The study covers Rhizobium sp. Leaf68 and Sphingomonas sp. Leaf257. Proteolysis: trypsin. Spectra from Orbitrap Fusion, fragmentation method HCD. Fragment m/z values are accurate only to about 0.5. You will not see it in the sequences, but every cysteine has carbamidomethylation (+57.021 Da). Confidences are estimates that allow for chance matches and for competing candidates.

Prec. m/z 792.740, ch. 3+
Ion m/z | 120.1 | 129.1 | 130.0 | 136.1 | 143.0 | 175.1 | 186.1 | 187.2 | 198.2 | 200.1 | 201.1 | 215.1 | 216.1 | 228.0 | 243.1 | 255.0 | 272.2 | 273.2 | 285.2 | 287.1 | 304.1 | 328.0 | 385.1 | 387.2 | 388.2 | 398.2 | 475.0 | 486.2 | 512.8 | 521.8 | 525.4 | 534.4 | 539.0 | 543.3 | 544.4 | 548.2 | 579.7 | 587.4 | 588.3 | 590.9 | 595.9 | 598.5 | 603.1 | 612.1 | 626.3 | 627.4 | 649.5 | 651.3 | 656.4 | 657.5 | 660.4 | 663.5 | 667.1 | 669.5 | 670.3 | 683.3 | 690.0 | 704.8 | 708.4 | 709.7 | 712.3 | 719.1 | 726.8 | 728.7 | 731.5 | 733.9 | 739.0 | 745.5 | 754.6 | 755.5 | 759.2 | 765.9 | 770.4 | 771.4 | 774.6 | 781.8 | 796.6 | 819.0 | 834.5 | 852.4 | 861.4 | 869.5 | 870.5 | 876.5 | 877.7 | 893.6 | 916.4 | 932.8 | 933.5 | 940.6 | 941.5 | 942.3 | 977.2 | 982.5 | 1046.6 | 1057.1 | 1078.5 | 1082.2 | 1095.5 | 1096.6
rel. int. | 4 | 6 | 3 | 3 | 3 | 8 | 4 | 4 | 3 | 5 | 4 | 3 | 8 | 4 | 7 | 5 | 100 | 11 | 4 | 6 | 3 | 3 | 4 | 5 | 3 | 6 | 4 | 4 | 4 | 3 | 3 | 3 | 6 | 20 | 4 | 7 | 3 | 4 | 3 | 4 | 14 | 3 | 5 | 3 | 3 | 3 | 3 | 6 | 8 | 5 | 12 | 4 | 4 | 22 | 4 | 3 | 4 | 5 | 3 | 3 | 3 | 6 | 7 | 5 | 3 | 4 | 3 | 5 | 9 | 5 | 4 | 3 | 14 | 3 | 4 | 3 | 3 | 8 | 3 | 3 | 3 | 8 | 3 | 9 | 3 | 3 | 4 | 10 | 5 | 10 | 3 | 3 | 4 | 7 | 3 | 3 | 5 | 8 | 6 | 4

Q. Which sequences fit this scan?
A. TNATSKFDETIEVAVNLGVDPR - 0.99

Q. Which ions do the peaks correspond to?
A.
mz,ion
120.1,imm(F)
175.1,y(1)
216.1,b(2)
272.2,y(2)
287.1,b(3)
387.2,y(3)
486.2,y(4)
543.3,y(5)
544.4,y(5) M+1
595.9,b(11)-18^2+
656.4,y(6)
660.4,b(12)-18^2+
669.5,b(12)^2+
754.6,b(14)^2+
770.4,y(7)
771.4,y(7) M+1
869.5,y(8)
870.5,y(8) M+1
940.6,y(9)
941.5,y(9) M+1
1078.5,b(10)-17
1095.5,b(10)
1096.6,b(10) M+1

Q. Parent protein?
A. Large ribosomal subunit protein uL1 (rplA, A0ABU5LRZ9, Sphingomonas sanguinis), residues 30 to 51.

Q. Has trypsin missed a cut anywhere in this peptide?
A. 1 (after K6).